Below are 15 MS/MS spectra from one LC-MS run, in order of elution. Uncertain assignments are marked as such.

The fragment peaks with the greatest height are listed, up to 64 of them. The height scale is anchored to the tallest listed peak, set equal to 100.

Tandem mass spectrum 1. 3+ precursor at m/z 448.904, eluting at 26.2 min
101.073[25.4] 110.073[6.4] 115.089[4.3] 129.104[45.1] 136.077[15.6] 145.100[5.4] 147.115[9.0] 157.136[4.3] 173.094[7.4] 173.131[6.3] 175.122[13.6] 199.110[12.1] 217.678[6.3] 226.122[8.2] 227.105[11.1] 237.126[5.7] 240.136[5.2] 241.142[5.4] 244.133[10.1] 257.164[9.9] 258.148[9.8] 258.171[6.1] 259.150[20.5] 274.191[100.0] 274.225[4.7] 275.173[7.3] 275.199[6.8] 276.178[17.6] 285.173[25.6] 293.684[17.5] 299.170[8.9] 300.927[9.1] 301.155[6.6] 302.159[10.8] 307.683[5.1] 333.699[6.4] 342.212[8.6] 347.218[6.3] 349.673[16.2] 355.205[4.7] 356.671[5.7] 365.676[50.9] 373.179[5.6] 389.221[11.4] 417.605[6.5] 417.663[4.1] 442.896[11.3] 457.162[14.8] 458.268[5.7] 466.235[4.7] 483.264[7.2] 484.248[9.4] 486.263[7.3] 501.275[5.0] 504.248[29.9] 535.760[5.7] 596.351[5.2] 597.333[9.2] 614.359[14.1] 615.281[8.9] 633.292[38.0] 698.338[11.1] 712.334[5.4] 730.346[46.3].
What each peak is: 175.122 y1, 226.122 b2-18, 227.105 b2-17, 240.136 int(KE-18), 244.133 b2, 257.164 y2-17, 258.148 int(KE), 274.191 y2, 299.170 b5-17^2, 307.683 b5^2, 355.205 b3-17, 356.671 y6-18^2, 365.676 y6^2, 373.179 int(DKE), 389.221 y3, 442.896 prec-17^3, 457.162 int(PEDD), 483.264 b4-18, 484.248 b4-17, 486.263 int(DKEL), 501.275 b4, 504.248 y4, 535.760 b9^2, 596.351 b5-18, 597.333 b5-17, 614.359 b5, 615.281 y5-18, 633.292 y5, 712.334 y6-18, 730.346 y6
Peptide matches:
* KDKELPEDDVR picked at isotope +1 (0.99)

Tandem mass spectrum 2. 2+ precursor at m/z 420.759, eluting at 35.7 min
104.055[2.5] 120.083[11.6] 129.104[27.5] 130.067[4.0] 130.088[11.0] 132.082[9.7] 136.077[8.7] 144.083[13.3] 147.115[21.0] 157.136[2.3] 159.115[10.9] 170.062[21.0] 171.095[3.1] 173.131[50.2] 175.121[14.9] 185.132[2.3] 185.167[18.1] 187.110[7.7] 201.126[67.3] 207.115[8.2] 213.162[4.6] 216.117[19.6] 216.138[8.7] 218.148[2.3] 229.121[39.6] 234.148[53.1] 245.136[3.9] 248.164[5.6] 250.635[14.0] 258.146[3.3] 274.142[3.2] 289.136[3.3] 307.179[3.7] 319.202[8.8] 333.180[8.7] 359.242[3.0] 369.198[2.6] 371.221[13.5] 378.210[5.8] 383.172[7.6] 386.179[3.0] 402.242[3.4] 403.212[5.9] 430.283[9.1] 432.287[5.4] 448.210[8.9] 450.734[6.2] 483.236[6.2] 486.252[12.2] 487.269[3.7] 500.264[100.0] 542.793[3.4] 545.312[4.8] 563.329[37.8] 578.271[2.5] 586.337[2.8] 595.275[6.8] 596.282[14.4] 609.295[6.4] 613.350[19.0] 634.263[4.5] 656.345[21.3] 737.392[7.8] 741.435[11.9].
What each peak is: 175.121 y1, 185.167 a2, 213.162 b2, 359.242 y3, 371.221 y7^2, 430.283 y4, 545.312 y5, 741.435 y7
Peptide matches:
* VLT(-18.01)DAAIR (0.40)

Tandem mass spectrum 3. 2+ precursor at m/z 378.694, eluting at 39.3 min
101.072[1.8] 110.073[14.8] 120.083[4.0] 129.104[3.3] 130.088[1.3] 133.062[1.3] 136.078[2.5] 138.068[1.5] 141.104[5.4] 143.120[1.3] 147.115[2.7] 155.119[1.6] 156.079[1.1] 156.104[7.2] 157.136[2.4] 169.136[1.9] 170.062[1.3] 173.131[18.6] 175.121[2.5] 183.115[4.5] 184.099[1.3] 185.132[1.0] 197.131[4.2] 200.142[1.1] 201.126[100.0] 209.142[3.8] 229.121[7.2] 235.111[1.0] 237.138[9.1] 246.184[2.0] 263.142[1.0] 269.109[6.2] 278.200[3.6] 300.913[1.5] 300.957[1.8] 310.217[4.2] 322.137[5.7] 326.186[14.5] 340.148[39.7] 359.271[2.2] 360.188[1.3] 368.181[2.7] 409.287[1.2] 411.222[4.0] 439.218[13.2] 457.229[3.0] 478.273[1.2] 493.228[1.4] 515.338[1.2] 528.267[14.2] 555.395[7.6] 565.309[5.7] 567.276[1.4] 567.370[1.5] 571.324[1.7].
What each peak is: none
Peptide matches: no confident match

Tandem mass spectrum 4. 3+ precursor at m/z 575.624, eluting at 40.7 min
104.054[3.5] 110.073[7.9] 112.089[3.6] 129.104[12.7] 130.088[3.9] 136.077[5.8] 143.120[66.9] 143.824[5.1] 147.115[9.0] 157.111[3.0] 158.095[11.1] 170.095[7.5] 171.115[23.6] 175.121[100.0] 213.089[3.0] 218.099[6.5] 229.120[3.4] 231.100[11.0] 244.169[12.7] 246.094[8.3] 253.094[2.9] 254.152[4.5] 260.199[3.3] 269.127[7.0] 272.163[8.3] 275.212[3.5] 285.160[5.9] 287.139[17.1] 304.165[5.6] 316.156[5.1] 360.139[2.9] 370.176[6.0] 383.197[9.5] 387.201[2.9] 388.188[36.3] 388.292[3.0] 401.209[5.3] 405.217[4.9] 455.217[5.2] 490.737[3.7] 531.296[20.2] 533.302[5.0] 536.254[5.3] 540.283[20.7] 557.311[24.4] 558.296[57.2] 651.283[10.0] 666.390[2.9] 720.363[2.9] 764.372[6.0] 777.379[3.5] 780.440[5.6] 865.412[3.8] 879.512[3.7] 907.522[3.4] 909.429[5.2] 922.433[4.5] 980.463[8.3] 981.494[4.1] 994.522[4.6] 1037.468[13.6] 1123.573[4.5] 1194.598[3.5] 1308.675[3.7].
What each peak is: 104.054 immonium M, 129.104 y1-18, 130.088 y1-17, 136.077 immonium Y, 143.120 a2, 147.115 y1, 171.115 b2, 275.212 y2, 285.160 b3, 360.139 int(NMN), 388.292 y3, 666.390 y5, 720.363 y12^2, 777.379 y13^2, 780.440 y6, 879.512 y7, 994.522 y8, 1123.573 y9, 1194.598 y10, 1308.675 y11
Peptide matches:
* GINMNAEDVNYDIKK picked at isotope +1 (0.99)

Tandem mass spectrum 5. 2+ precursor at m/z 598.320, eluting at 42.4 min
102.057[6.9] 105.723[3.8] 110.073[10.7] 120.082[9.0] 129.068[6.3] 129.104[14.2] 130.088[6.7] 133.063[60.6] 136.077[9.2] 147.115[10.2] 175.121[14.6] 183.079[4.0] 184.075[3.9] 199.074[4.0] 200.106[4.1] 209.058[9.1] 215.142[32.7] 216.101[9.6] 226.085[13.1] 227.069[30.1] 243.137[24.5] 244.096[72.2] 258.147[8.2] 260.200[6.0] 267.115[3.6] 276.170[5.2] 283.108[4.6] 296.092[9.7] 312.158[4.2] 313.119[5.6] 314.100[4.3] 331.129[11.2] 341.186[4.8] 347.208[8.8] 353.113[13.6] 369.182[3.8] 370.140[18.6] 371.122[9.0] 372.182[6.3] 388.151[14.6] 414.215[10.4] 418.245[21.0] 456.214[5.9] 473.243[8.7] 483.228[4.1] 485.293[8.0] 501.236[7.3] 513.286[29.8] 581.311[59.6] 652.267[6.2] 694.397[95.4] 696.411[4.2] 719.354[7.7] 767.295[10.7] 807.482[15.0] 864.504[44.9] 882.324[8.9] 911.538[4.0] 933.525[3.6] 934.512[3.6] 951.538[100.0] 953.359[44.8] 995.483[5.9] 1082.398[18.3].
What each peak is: 136.077 immonium Y, 175.121 y1, 216.101 a2, 226.085 b2-18, 227.069 b2-17, 244.096 b2, 258.147 int(SGI), 276.170 y2, 313.119 b3-18, 314.100 b3-17, 331.129 b3, 347.208 y3, 370.140 b4-18, 371.122 b4-17, 388.151 b4, 418.245 y4, 473.243 a5, 483.228 b5-18, 501.236 b5, 581.311 y5, 694.397 y6, 807.482 y7, 864.504 y8, 933.525 y9-18, 934.512 y9-17, 951.538 y9
Peptide matches:
* DQSGIIYAATR picked at isotope +1 (0.99)

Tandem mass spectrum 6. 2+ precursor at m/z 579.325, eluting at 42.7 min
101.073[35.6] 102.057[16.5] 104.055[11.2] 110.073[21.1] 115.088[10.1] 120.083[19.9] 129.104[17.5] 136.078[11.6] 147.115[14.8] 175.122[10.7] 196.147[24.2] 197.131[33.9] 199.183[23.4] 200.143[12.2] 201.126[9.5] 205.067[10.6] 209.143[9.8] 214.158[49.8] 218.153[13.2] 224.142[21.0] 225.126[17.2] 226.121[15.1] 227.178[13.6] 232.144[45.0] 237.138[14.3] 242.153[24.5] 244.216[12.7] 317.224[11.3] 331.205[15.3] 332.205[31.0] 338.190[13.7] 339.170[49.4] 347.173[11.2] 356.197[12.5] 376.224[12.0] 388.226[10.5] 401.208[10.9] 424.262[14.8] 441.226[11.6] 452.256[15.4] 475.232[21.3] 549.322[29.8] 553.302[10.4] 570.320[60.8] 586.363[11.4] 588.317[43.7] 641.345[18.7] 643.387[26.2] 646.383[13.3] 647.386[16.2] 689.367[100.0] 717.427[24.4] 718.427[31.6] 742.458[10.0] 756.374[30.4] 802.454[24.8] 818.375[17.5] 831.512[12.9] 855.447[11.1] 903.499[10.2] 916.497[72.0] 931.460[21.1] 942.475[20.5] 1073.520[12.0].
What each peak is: 101.073 a1, 175.122 y1, 214.158 a2, 224.142 b2-18, 225.126 b2-17, 232.144 y2, 242.153 b2, 338.190 b3-18, 339.170 b3-17, 347.173 y3, 356.197 b3, 452.256 b4-17, 475.232 y4, 553.302 b5-17, 570.320 prec-18^2, 588.317 y5, 689.367 y6, 802.454 y7, 916.497 y8
Peptide matches:
* QLNITLQN(+0.98)GR (0.99)

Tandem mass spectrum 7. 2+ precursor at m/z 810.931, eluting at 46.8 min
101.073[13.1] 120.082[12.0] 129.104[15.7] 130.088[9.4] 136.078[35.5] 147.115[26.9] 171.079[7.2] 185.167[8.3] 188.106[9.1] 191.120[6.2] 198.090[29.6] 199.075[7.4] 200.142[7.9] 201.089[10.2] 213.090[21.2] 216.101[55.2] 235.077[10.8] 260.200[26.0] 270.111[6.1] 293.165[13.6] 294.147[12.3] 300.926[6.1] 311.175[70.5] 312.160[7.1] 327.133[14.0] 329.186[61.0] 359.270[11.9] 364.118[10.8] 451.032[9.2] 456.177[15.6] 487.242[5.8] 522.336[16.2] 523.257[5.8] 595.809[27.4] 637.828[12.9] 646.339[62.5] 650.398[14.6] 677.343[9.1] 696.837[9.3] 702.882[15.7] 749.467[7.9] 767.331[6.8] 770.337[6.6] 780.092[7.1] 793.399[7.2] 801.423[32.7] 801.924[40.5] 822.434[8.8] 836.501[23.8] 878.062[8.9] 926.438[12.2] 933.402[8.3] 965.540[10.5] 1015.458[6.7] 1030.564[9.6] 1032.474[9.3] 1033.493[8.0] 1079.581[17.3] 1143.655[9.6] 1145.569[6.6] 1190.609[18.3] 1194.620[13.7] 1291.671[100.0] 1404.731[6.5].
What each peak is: 101.073 a1, 129.104 y1-18, 130.088 y1-17, 136.078 immonium Y, 147.115 y1, 188.106 a2, 198.090 b2-18, 199.075 b2-17, 213.090 int(PD), 216.101 b2, 260.200 y2, 311.175 b3-18, 312.160 b3-17, 327.133 int(PDN), 329.186 b3, 359.270 y3, 456.177 int(PDNE), 522.336 y4, 523.257 b5-18, 637.828 y11-17^2, 646.339 y11^2, 650.398 y5, 702.882 y12^2, 749.467 y6, 767.331 b7-17, 801.423 prec-18^2, 801.924 prec-18^2 13C, 836.501 y7, 965.540 y8, 1079.581 y9, 1194.620 y10, 1291.671 y11
Peptide matches:
* QSLPDNESVQYVLK picked at isotope +1 (0.99)

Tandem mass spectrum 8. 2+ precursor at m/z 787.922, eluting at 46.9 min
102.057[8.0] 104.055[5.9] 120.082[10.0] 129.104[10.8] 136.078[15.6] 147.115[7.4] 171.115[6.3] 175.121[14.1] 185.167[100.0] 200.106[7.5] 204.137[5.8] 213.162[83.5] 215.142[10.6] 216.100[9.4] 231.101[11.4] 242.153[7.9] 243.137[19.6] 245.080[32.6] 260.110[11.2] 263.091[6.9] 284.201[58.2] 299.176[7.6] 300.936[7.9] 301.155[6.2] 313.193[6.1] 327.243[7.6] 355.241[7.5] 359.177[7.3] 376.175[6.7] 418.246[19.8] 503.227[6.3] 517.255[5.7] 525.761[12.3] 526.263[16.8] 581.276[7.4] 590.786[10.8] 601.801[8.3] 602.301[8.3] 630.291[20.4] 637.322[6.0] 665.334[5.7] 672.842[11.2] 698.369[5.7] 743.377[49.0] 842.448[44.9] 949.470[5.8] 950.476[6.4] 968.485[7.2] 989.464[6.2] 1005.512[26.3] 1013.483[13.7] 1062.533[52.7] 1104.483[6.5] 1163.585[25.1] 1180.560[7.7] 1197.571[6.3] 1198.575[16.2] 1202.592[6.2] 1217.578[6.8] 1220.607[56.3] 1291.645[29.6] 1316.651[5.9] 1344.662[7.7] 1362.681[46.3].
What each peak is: 136.078 immonium Y, 171.115 int(VA), 175.121 y1, 185.167 a2, 200.106 int(AAG), 213.162 b2, 216.100 int(GTG), 242.153 int(VAA), 284.201 b3, 299.176 int(VAAG), 301.155 int(AAGT), 327.243 a4, 355.241 b4, 418.246 y4, 601.801 y12-18^2, 602.301 y12-18^2 13C, 630.291 y6, 637.322 y13-18^2, 672.842 y14-18^2, 743.377 y7, 842.448 y8, 1005.512 y9, 1062.533 y10, 1163.585 y11, 1202.592 y12-18, 1220.607 y12, 1291.645 y13, 1344.662 y14-18, 1362.681 y14
Peptide matches:
* IVAAGTGYVLN(-17.03)DGSVR (0.75)

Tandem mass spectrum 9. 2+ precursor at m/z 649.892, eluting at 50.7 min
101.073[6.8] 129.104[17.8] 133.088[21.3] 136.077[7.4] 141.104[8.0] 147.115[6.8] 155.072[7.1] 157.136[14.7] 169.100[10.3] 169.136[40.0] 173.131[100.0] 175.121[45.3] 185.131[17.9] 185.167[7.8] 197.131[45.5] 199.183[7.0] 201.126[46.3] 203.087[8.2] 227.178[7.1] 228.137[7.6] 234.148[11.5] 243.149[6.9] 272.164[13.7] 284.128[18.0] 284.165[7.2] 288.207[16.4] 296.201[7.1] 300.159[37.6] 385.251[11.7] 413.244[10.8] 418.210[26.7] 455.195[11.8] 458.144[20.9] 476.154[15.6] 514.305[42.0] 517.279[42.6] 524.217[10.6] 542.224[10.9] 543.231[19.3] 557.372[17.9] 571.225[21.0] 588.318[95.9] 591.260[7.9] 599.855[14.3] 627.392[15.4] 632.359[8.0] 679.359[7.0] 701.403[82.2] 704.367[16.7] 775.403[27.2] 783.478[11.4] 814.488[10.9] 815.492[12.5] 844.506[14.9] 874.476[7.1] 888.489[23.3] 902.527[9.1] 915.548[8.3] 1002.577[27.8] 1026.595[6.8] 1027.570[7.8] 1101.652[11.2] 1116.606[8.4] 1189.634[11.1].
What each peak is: 129.104 y1-18, 147.115 y1, 169.136 a2, 197.131 b2, 234.148 y2, 296.201 b3, 557.372 y5, 599.855 y12^2, 844.506 y8, 915.548 y9, 1002.577 y10, 1101.652 y11
Peptide matches:
* VPVSAGVMPIISK picked at isotope +1 (0.99)

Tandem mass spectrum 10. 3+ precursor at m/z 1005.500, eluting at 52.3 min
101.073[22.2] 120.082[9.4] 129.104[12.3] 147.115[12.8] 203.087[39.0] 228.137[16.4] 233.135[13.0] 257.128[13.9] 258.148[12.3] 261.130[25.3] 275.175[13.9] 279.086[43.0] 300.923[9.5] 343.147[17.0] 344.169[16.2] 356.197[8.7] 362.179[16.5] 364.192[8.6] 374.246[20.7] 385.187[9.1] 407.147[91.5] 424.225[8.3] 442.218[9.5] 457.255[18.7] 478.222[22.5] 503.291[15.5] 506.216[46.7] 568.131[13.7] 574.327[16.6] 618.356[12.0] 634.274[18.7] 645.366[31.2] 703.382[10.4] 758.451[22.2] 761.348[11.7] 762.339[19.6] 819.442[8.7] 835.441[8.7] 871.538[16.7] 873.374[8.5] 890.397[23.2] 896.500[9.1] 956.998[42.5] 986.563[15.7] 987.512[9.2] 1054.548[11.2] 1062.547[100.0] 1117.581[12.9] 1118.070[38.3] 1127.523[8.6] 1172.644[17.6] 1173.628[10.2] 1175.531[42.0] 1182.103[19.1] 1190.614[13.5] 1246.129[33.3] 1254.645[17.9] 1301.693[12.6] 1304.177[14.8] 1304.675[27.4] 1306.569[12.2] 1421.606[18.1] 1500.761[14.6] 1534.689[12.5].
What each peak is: 101.073 immonium Q, 129.104 y1-18, 147.115 y1, 228.137 int(QV), 257.128 int(QQ), 258.148 y2-17, 275.175 y2, 279.086 b2, 343.147 b3-64, 356.197 int(QVQ), 374.246 y3, 385.187 int(QQQ), 407.147 b3, 442.218 b4-64, 478.222 a4, 503.291 y4, 506.216 b4, 574.327 y5, 634.274 b5, 645.366 y6, 758.451 y7, 762.339 b6, 835.441 y14-17^2, 871.538 y8, 873.374 b7-17, 890.397 b7, 956.998 y16^2, 986.563 y9, 1062.547 y18^2, 1117.581 y19-18^2, 1118.070 y19-17^2, 1172.644 y10, 1182.103 y20-17^2, 1190.614 y20^2, 1246.129 y21-17^2, 1254.645 y21^2, 1301.693 y11, 1304.177 y22^2, 1304.675 y22^2 13C
Peptide matches:
* M(+15.99)MQVQQQPNPEQEKEWDIIAAEVQK picked at isotope +1 (0.50)
* MM(+15.99)QVQQQPNPEQEKEWDIIAAEVQK picked at isotope +1 (0.45)

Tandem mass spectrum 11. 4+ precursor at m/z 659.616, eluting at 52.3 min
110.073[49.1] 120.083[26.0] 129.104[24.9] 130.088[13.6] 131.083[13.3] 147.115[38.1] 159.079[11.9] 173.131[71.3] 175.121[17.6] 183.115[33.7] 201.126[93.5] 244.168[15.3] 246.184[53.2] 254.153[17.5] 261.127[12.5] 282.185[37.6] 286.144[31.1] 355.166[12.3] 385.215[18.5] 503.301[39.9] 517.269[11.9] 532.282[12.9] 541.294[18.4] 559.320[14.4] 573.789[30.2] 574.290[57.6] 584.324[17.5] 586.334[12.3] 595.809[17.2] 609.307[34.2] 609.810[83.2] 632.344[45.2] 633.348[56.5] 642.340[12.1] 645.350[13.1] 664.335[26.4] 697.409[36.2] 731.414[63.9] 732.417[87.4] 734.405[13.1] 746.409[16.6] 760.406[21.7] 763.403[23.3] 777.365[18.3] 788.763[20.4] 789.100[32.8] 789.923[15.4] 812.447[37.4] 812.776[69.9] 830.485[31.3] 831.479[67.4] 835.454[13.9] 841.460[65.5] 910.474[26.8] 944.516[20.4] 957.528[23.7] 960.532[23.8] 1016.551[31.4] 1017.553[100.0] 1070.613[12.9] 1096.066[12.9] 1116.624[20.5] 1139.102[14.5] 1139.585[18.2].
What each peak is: 110.073 immonium H, 129.104 y1-18, 130.088 y1-17, 147.115 y1, 173.131 a2, 183.115 b2-18, 201.126 b2, 244.168 a3, 246.184 y2, 254.153 b3-18, 286.144 int(LN(+0.98)G), 532.282 y5, 541.294 y10^2, 559.320 y16^3, 633.348 b12-18^2, 760.406 y7, 788.763 y22^3, 789.100 y22^3 13C, 812.447 y23^3, 812.776 y23^3 13C, 841.460 y24^3, 944.516 y9
Peptide matches:
* ISASTQESRPILTGIHLALN(+0.98)GNDVK (0.85)

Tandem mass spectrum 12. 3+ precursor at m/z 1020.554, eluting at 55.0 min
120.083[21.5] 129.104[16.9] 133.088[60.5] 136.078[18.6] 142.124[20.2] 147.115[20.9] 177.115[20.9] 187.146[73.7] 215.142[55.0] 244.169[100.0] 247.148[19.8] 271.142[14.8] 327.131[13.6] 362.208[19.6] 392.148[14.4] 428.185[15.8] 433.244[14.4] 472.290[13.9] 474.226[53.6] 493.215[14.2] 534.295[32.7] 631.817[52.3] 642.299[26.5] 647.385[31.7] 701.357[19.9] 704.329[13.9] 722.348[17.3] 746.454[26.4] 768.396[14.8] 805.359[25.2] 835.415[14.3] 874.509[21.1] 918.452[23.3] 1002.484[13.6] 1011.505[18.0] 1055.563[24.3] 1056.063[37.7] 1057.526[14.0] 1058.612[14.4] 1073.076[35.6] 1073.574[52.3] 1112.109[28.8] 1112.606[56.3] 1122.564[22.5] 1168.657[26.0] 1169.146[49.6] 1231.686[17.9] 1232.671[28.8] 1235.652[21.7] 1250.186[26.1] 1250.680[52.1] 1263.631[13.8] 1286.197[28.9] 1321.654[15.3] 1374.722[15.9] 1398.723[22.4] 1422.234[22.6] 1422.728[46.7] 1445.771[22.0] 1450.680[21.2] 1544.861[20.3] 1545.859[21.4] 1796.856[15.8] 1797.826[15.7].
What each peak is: 129.104 y1-18, 136.078 immonium Y, 147.115 y1, 187.146 a2, 215.142 b2, 362.208 y4, 433.244 y5, 534.295 y6, 647.385 y7, 704.329 b7-18, 722.348 b7, 746.454 y8, 835.415 b8, 874.509 y9, 1055.563 y21^2, 1056.063 y21^2 13C, 1058.612 y11, 1112.109 y22^2, 1112.606 y22^2 13C, 1168.657 y23^2, 1250.186 y24^2, 1250.680 y24^2 13C, 1374.722 y14, 1422.234 y28^2, 1422.728 y28^2 13C, 1445.771 y15, 1544.861 y16, 1545.859 y16 13C
Peptide matches:
* ITN(+0.98)GTAYIITNNHVVANSDALQVITAGGTK picked at isotope +2 (0.70)
* ITNGTAYIITNN(+0.98)HVVANSDALQVITAGGTK picked at isotope +2 (0.05)
* ITNGTAYIITN(+0.98)NHVVANSDALQVITAGGTK picked at isotope +2 (0.05)

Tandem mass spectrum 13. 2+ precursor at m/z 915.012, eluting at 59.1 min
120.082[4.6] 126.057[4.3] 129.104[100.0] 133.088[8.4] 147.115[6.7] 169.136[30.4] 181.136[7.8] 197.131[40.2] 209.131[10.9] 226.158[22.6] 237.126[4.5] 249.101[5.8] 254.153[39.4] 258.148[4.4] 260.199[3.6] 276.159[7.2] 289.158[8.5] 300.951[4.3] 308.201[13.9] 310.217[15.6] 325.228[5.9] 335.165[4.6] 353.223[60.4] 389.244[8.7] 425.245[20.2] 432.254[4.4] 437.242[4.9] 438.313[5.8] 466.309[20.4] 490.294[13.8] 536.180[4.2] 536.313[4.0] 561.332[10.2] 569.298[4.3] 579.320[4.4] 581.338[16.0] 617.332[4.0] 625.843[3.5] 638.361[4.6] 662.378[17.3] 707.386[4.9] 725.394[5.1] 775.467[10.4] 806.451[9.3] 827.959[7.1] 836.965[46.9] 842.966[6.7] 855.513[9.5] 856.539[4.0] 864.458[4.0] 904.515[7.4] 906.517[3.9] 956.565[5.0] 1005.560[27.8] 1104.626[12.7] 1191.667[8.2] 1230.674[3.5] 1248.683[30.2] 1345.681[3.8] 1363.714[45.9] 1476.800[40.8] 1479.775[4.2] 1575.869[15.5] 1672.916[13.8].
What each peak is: 129.104 a1, 147.115 y1, 169.136 int(PV-28), 197.131 int(PV), 226.158 a2, 254.153 b2, 258.148 y2-18, 276.159 y2, 310.217 int(PVI), 325.228 a3, 353.223 b3, 389.244 y3, 425.245 int(PVID), 438.313 a4, 466.309 b4, 490.294 y4, 561.332 y5, 569.298 int(PVIDGS), 581.338 b5, 638.361 b6, 662.378 y6, 707.386 b7-18, 725.394 b7, 775.467 y7, 806.451 b8-18, 827.959 y16-18^2, 836.965 y16^2, 904.515 y8, 1005.560 y9, 1104.626 y10, 1191.667 y11, 1230.674 y12-18, 1248.683 y12, 1363.714 y13, 1476.800 y14, 1575.869 y15, 1672.916 y16
Peptide matches:
* (+57.02)-VPVIDGSVTELTATLEK (0.85)

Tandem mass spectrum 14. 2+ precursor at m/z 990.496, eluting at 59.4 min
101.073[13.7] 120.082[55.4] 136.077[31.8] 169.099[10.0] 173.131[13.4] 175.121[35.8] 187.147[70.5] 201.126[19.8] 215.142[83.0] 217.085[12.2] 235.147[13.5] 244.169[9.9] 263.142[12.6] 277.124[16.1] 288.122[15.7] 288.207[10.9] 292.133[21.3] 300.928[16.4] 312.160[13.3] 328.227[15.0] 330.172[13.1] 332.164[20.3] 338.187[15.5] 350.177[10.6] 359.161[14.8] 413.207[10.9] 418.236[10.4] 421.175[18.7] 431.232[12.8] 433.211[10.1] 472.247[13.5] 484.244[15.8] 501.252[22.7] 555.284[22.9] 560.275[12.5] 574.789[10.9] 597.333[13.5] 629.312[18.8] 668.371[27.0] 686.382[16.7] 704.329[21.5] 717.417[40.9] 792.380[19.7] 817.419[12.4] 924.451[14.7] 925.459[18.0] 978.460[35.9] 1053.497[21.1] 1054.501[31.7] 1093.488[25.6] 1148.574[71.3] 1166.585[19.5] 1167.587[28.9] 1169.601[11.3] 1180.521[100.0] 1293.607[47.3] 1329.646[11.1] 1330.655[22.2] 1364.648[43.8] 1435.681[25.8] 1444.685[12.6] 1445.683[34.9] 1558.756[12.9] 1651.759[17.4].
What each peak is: 101.073 immonium Q, 136.077 immonium Y, 173.131 int(IS-28), 175.121 y1, 187.147 a2, 201.126 int(IS), 215.142 b2, 217.085 int(SE), 288.122 int(SEA), 292.133 int(YQ), 312.160 int(ISE-18), 328.227 b3, 330.172 int(ISE), 338.187 y2, 359.161 int(SEAA), 501.252 y3, 597.333 b6-18, 629.312 y4, 668.371 b7-18, 686.382 b7, 792.380 y5, 978.460 y6, 1093.488 y7, 1169.601 b11-18, 1180.521 y8, 1293.607 y9, 1364.648 y10, 1435.681 y11, 1651.759 y13
Peptide matches:
* TIISEAAISDWYQYYR picked at isotope +1 (0.99)

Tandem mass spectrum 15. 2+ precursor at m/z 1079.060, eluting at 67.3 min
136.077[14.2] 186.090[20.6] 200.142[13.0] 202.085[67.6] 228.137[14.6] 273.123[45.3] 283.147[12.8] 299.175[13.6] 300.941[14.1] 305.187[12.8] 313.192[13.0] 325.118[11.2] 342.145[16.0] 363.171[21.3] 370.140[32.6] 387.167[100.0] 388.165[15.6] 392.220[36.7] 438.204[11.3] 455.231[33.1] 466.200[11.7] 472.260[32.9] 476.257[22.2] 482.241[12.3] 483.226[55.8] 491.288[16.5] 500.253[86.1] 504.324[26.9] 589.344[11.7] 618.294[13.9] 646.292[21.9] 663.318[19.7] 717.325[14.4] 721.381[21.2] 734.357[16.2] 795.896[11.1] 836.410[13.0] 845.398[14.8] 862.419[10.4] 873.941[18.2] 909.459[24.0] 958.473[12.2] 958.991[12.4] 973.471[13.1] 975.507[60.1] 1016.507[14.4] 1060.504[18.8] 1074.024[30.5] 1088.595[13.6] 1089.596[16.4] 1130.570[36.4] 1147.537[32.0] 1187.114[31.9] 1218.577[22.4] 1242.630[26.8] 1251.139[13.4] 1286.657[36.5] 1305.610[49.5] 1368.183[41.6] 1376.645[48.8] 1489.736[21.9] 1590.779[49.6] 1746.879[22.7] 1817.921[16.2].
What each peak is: 136.077 immonium Y, 283.147 a2, 504.324 y4, 958.473 y8-17, 975.507 y8, 1088.595 y9, 1089.596 y9 13C
Peptide matches:
* FYADTLDQLIPDMQPIFK picked at isotope +2 (0.60)

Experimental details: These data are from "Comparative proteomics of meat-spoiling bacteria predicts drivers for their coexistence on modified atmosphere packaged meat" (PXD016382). Conditions of this sample: material: bacterial cells; medium: meat simulation medium; time: exponential growth phase. Proteolysis: trypsin. Run on Q Exactive HF-X, fragmented with HCD.